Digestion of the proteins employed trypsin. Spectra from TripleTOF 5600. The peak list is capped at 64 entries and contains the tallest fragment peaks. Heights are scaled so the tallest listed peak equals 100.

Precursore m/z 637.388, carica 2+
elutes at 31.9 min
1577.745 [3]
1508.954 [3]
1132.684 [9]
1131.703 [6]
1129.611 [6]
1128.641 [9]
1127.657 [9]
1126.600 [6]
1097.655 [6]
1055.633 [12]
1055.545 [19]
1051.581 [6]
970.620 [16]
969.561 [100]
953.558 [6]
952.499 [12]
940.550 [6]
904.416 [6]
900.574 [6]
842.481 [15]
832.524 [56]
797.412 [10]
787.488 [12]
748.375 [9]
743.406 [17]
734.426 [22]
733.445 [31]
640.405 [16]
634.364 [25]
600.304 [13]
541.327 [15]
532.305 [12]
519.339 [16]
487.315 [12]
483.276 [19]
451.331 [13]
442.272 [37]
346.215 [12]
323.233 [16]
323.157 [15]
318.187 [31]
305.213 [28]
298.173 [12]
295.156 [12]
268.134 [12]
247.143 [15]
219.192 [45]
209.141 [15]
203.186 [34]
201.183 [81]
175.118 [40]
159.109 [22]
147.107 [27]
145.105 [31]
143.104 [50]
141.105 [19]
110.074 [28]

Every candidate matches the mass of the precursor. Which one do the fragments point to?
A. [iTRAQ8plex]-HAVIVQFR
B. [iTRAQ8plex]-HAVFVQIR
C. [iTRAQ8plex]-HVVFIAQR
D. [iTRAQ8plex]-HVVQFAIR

[iTRAQ8plex]-HVVFIAQR, labeled C.

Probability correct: 99%
Fragment ions: immonium H = 110.07 | y(1) = 175.12 | cleaved tag = 305.21 | b(1) = 442.27 | b(7)-H2O++ = 541.33 | y(5) = 634.36 | b(3) = 640.41 | y(6) = 733.45 | b(4) = 787.49 | b(5) = 900.57